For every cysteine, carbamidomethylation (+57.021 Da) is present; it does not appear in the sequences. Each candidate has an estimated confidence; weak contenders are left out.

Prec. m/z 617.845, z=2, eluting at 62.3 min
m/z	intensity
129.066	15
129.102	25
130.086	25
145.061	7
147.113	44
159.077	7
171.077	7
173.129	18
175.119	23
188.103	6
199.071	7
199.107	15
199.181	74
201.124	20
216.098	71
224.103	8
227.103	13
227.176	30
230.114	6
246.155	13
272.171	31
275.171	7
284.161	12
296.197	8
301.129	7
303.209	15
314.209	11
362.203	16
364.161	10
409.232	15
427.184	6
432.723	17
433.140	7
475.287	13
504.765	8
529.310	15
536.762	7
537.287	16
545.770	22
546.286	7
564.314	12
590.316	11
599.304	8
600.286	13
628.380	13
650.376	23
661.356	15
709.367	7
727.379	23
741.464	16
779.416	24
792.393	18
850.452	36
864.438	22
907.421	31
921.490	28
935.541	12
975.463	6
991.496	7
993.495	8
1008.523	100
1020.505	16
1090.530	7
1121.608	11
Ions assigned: 175.119 is y1 | 272.171 is y2 | 409.232 is y3 | 537.287 is y4 | 650.376 is y5 | 779.416 is y6 | 850.452 is y7 | 921.490 is y8 | 1008.523 is y9 | 504.765 is y9^2 | 1121.608 is y10 | 227.176 is b2 | 314.209 is b3 | 991.496 is y9-NH3 | 296.197 is b3-H2O | 199.181 is a2 | 230.114 is internal SAA
Interpretation: ILSAAELQHPR 90%
Elemental formula: C54H91N17O16
Explained intensity: 39%
Cleavages seen: 10 of 10
Residues the ladder does not order: none

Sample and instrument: Sample species: Bombyx mori. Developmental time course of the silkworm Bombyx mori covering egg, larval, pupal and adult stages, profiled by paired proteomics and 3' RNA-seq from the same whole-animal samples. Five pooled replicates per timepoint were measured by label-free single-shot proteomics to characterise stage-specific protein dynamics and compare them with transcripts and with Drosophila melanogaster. Sample conditions: material: whole animal; time: egg, freshly laid (white); stage: egg. Protease used: trypsin. Fragmentation: HCD; instrument: Orbitrap Exploris 480.